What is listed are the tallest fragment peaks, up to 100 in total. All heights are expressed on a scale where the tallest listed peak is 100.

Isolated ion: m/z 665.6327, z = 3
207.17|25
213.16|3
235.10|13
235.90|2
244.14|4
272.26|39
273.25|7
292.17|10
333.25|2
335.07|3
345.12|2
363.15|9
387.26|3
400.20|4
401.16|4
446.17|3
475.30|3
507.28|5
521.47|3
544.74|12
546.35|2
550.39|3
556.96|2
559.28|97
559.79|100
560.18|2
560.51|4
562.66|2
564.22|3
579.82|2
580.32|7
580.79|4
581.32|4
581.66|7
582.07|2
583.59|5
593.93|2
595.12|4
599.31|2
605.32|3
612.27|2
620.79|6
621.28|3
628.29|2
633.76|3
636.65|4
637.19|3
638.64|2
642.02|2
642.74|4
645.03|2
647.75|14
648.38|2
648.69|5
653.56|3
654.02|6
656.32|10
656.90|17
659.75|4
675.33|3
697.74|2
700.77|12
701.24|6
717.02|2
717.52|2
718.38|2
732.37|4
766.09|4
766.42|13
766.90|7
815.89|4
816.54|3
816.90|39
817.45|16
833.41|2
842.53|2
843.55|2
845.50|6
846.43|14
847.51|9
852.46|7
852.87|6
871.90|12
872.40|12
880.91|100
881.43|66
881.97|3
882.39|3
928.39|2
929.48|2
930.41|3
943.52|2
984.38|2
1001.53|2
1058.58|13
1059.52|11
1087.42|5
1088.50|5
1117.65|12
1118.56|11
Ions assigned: 507.28 y9++ | 700.77 y12++ +C[Carbamidomethyl]IN | 766.42 y13++ +M | 816.90 y14++ +T | 852.46 y15++ +A | 880.91 y16++ +G | 235.10 b2 +SF | 292.17 b3 +G | 363.15 b4 +A | 595.12 b6 +TM | 871.90 y16-H2O++ | 446.17 b5-H2O | 207.17 a2
What it could be:
#1 SFGATMC[Carbamidomethyl]INPSEHESTVK (almost certain, 99%)
Molecular formula: C83H131N23O30S2; Calculated monoisotopic mass: 1993.8874 Da; Bond coverage: 6 of 17; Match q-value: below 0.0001; From protein: S-formylglutathione hydrolase (AB1Y20_017580, A0AB34JN16); Position in protein: 597-614; Organism: Prymnesium parvum; Order not shown by the fragments: S1-F2, C7-N9, P10-K18

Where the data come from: The sample is from Prymnesium parvum. Recorded for this sample: strain: 12B1; material: lyophilized cell pellet; extract: tryptic peptides (urea/SDS lysate). Proteins were cut into peptides with trypsin. Instrument: Orbitrap Fusion; fragmentation: CID. Fragment tolerance: 0.5 m/z.